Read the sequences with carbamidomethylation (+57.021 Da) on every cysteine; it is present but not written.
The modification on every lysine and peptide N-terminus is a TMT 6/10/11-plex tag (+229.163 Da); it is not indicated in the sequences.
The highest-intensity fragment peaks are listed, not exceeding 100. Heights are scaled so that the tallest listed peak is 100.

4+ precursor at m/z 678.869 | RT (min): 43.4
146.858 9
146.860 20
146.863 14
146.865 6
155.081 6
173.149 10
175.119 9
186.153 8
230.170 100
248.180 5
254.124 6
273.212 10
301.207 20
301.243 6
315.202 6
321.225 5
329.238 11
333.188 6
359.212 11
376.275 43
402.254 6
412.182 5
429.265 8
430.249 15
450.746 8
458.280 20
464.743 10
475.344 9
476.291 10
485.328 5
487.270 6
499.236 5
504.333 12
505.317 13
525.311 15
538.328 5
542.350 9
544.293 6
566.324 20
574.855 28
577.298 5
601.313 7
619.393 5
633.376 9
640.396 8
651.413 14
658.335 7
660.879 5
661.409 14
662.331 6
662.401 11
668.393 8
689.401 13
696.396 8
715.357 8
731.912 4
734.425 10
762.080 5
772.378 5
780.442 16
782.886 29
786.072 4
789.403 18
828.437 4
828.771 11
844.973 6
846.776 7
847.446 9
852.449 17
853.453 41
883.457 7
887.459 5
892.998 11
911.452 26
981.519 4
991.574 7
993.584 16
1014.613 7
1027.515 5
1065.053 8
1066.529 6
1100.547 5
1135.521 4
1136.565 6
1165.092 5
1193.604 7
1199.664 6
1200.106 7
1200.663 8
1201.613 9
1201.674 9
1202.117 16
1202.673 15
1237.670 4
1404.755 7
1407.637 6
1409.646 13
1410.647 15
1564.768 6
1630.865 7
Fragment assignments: tag ion at 230.170, a1 at 273.212, b1 at 301.207, y1 at 376.275, a2 at 402.254, internal PAAGD at 412.182, b2 at 430.249, b9²⁺ at 464.743, b3 at 487.270, y2 at 504.333, b4 at 544.293, y6²⁺ at 574.855, b12²⁺ at 577.298, b5 at 601.313, y3 at 633.376, b6 at 658.335, y8²⁺ at 660.879, y9²⁺ at 696.396, b7 at 715.357, y10²⁺ at 731.912, y4 at 734.425, b8 at 772.378, y11²⁺ at 780.442, b17²⁺ at 782.886, y14²⁺ at 892.998, b9-NH3 at 911.452, b19-NH3²⁺ at 981.519, b12-NH3 at 1136.565, b17 at 1564.768
Assignment: AEGGGGGGRPGAPAAGDGKTEQK
Probability correct: 0.99
Other contenders: none
Chemical formula: C105[13C]12H193N32[15N]3O38
Monoisotopic mass: 2711.4559 Da
Share of listed intensity explained: 39%
Cleavages seen: 18 of 22
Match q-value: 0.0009
Neutral mass: 2711.447 Da
Stretches of unproven order: P10-A12, G16-D17, G18-K19

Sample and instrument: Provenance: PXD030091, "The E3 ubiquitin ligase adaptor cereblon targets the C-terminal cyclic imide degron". The study covers Homo sapiens and Bos taurus. The sample: strain: MM.1S; material: cells. Proteolysis: trypsin. The measurements used Orbitrap Fusion Lumos as the mass spectrometer and HCD for fragmentation.